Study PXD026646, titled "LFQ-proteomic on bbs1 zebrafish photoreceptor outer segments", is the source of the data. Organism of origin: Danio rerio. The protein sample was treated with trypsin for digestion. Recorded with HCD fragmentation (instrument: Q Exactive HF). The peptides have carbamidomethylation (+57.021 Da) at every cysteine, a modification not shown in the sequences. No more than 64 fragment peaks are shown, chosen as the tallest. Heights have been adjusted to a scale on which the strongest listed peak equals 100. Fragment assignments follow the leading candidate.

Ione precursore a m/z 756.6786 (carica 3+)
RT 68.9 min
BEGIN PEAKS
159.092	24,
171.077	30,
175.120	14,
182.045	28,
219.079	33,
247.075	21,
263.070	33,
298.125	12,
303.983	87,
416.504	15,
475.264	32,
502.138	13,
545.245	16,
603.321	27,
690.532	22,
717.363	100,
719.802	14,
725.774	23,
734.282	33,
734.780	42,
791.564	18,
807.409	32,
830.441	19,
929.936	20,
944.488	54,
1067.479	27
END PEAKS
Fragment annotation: 175.120 y1, 475.264 y4, 603.321 y5, 717.363 y6, 830.441 y7, 944.488 y8, 807.409 y13++, 929.936 y15++, 263.070 b2, 719.802 b11++, 159.092 immonium W
Sequence: DM[+15.9949]FNMKPEWENLNQSNVR, 0.75 or DMFNM[+15.9949]KPEWENLNQSNVR, 0.25
From protein: Solute carrier family 12 member 5b isoform X1 (slc12a5b, A0A8M3B534) | Position in protein: 1041-1058 | Protein's organism: Danio rerio